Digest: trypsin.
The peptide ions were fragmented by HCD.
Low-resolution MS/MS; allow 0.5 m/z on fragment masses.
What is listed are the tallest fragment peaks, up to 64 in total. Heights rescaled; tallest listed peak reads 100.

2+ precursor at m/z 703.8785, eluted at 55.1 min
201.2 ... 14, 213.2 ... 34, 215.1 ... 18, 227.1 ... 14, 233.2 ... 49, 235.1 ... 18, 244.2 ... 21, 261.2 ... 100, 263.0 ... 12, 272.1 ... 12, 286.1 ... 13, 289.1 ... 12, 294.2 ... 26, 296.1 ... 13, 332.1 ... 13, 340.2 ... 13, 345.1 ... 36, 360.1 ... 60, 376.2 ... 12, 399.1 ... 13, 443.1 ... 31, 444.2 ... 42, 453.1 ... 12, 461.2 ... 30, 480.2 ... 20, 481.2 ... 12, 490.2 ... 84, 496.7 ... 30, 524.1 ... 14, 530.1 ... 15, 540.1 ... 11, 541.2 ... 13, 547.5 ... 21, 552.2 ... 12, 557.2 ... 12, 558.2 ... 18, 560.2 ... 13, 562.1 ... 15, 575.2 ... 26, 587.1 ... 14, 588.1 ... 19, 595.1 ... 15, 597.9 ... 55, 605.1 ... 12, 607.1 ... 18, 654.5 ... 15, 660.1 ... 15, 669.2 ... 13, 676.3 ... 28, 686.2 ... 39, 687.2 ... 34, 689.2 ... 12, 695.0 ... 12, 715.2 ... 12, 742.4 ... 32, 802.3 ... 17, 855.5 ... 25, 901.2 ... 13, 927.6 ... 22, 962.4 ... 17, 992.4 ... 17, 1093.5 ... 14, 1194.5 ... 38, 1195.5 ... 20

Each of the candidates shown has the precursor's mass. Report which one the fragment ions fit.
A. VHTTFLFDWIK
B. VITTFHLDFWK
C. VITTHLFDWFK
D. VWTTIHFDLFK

C, VITTHLFDWFK.

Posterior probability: 99%
Peak annotations: b2 at 213.2, y2 at 294.2, y3 at 480.2, y8(2+) at 547.5, y4 at 595.1, y9(2+) at 597.9, y10(2+) at 654.5, precursor-H2O(2+) at 695.0, y5 at 742.4, y6 at 855.5, b8 at 927.6, y7 at 992.4, y8 at 1093.5, y9 at 1194.5, y9 isotope at 1195.5